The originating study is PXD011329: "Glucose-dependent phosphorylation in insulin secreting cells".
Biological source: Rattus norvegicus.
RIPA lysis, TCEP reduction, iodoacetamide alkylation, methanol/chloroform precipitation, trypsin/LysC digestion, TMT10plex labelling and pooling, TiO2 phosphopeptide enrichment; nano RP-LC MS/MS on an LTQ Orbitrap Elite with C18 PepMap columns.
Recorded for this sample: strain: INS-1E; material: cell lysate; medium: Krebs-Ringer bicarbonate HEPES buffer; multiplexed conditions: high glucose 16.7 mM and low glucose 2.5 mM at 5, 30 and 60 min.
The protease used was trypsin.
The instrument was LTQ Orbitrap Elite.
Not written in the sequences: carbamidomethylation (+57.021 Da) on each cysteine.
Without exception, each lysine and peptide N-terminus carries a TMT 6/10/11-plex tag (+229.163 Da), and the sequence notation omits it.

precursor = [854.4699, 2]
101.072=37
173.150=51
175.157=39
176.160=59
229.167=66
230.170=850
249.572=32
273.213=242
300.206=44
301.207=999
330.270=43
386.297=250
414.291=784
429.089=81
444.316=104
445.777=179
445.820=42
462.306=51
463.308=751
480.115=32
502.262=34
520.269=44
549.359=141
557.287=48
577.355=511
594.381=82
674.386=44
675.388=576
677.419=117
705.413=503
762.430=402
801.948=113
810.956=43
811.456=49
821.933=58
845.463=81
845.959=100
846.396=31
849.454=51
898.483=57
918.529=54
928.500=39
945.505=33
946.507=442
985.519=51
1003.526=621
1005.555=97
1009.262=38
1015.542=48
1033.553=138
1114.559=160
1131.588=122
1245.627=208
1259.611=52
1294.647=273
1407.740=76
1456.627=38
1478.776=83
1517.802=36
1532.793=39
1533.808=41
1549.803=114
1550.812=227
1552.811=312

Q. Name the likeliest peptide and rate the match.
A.
#1 AIYQGPSSPDKS: secure, 99%

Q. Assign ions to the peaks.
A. 101.072 Q immonium | 230.170 intact tag | 273.213 a1 | 301.207 b1 | 386.297 a2 | 414.291 b2 | 463.308 y2 | 502.262 y8++ | 549.359 a3 | 557.287 y9-H2O++ | 577.355 b3 | 675.388 y4 | 677.419 a4 | 705.413 b4 | 762.430 b5 | 801.948 b11++ | 845.463 precursor-H2O++ | 845.959 precursor-NH3++ | 849.454 y6 | 985.519 y8-H2O | 1003.526 y8 | 1005.555 a8 | 1015.542 b8-H2O | 1033.553 b8 | 1114.559 y9-NH3 | 1131.588 y9 | 1245.627 b10 | 1294.647 y10 | 1407.740 y11